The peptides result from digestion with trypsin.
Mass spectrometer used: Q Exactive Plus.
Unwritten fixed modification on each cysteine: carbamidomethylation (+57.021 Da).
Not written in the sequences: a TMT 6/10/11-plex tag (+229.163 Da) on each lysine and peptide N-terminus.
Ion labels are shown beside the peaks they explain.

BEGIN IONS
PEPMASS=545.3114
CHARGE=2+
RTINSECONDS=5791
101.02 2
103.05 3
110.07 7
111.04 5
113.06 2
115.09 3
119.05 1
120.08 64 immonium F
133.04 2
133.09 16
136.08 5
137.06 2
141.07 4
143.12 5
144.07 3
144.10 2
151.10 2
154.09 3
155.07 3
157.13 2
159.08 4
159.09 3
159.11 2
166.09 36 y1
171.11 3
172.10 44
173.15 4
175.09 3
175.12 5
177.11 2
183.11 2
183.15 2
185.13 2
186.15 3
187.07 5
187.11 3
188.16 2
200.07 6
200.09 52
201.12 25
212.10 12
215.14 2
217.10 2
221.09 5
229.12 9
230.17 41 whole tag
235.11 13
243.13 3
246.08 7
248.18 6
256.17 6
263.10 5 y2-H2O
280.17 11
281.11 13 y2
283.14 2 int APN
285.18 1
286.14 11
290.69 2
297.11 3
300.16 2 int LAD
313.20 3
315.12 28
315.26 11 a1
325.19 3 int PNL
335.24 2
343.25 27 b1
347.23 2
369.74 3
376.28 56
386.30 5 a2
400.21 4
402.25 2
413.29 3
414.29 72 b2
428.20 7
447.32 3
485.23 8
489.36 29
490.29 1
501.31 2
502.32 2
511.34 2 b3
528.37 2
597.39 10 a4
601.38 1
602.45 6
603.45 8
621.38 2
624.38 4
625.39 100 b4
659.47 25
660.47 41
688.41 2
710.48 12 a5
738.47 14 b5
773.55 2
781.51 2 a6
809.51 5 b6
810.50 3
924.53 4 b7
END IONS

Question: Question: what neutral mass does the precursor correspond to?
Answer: Neutral mass: 1088.608 Da; formula: (m/z − 1.00728) × 2.

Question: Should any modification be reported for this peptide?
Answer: None.

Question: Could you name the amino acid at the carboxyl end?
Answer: Phenylalanine, symbol F.

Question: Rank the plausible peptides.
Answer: IAPNLADF, 99%

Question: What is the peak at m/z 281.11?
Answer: Peak at m/z 281.11, assigned y2: the last 2 residues (DF), charge 1+.